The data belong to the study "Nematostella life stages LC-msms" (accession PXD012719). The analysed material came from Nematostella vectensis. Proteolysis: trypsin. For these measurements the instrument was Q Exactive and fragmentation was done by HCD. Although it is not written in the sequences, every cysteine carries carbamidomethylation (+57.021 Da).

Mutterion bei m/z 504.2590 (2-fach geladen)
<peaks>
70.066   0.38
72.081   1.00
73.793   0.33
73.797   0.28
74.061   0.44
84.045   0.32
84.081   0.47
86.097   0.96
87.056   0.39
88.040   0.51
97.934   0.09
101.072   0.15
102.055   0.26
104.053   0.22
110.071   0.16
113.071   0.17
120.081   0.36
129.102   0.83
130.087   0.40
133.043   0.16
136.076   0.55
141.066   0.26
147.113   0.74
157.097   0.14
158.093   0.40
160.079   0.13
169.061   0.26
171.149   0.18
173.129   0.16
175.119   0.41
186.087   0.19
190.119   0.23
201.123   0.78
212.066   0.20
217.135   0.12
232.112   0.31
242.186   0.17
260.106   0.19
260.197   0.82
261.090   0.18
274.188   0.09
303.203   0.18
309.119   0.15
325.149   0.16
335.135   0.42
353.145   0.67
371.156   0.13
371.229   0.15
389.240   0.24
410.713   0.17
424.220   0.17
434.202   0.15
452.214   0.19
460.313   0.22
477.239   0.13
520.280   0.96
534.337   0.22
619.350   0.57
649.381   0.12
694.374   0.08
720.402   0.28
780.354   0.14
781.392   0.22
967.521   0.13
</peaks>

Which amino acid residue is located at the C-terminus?
K, lysine.

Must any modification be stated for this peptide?
No, there is none to report.

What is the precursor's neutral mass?
First m/z − 1.00728, then × 2: 1006.503 Da.

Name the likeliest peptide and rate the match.
EGTTVMELK
Confidence: secure, 99%

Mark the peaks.
72.081: Imm-V, 74.061: Imm-T, 84.045: Imm-E-H2O, 84.081: Imm-K-NH3, 86.097: Imm-L/I, 102.055: a1, 104.053: Imm-M, 129.102: y1-H2O, 130.087: y1-NH3, 147.113: y1, 169.061: b2-H2O, 242.186: y2-H2O, 260.197: y2, 371.156: b4-H2O, 371.229: y3-H2O, 389.240: y3, 520.280: y4, 619.350: y5, 720.402: y6

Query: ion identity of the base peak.
The identity of the m/z 72.081 peak is Imm-V: the immonium ion of valine.

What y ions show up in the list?
y1, y2, y3, y4, y5 and y6.